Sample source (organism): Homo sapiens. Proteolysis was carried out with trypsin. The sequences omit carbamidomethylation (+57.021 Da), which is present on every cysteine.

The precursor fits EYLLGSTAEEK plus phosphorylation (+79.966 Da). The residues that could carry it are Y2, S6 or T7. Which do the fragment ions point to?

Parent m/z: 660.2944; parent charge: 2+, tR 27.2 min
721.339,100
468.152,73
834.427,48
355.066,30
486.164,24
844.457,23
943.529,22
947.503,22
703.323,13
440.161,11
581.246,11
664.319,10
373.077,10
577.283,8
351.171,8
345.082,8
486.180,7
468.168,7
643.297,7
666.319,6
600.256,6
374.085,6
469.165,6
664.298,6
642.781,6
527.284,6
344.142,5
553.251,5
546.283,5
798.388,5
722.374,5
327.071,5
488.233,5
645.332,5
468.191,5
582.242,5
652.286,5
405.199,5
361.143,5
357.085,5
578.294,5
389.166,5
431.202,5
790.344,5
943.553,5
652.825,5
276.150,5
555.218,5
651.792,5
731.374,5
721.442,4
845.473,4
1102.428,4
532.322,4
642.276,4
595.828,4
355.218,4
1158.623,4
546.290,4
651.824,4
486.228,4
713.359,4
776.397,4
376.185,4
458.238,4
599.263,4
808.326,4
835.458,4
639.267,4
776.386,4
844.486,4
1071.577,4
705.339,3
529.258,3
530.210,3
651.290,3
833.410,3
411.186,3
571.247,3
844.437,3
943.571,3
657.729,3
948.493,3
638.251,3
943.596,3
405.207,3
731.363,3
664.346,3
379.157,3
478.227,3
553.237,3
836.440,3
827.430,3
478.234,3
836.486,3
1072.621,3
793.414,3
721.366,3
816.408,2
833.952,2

It sits on Y2: EY(ph)LLGSTAEEK. Placement on Y2 fits b3 at 486.164, y7 at 721.339 and y8 at 834.427; placement on S6 does not. Agreement with b3 at 486.164, y7 at 721.339 and y8 at 834.427 is found for Y2 but not for T7.

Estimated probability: 0.99
Assignments: y2 276.150, a2 345.082, b2-H2O 355.066, b2 373.077, int. STAE 389.166, y3 405.199, b3-H2O 468.152, b3 486.164, y5 577.283, b4-H2O 581.246, b5-H2O 638.251, precursor-H2O++ 651.290, precursor-NH3++ 651.792, y6 664.319, y7-H2O 703.323, y7 721.339, y8-H2O 816.408, y8 834.427, y9 947.503